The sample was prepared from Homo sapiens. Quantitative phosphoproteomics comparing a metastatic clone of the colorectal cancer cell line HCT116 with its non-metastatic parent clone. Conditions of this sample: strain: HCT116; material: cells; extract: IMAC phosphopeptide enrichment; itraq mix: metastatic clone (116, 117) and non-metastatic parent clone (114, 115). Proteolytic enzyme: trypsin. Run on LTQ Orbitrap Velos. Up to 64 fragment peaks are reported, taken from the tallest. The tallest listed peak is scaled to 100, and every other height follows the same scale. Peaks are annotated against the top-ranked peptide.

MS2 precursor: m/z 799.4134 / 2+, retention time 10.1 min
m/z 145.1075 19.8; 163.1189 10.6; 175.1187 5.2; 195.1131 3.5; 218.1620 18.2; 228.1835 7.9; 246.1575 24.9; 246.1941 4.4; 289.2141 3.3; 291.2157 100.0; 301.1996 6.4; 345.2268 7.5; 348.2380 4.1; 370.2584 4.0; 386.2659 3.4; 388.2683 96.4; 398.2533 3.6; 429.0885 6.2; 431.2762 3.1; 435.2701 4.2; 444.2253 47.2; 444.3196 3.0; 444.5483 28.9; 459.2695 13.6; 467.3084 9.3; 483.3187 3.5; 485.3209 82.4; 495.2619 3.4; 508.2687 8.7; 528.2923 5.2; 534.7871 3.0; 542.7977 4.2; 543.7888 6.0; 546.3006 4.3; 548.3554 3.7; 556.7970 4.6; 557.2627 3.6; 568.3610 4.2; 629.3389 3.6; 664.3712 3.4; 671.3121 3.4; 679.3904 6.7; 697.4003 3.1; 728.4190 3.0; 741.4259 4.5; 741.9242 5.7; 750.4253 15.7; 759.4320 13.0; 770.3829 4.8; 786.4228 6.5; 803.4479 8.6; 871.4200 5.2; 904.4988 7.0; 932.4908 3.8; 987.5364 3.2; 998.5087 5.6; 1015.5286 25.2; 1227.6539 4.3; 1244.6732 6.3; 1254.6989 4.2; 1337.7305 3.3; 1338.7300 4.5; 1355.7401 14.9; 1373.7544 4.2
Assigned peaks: 291.2157 y1 +K(itraq4) | 388.2683 y2 +P | 485.3209 y3 +P | 246.1575 b1 +(itraq4)-T | 345.2268 b2 +V | 459.2695 b3 +N | 546.3006 b4 +S | 803.4479 b6 +TR | 932.4908 b7 +E | 557.2627 b8(2+) +T(ph) | 370.2584 y2-H2O | 467.3084 y3-H2O | 568.3610 y4-H3PO4 | 697.4003 y5-H3PO4 | 1254.6989 y10-H3PO4 | 528.2923 b4-H2O | 629.3389 b5-H2O | 786.4228 b6-NH3 | 1015.5286 b8-H3PO4 | 508.2687 b8-H3PO4(2+) | 556.7970 b9-H3PO4(2+) | 218.1620 a1 | 431.2762 a3 | 904.4988 a7 | 750.4253 p-H3PO4(2+) | 195.1131 int. PP | 145.1075 tag ion
Candidate sequences:
#1 (itraq4)-TVNSTRET(ph)PPK(itraq4), 0.99
Modified residues: an iTRAQ 4-plex tag on the N-terminus, phosphorylation on T8 and an iTRAQ 4-plex tag on K11
Calculated mass: 1596.8116 Da
Share of listed intensity explained: 66%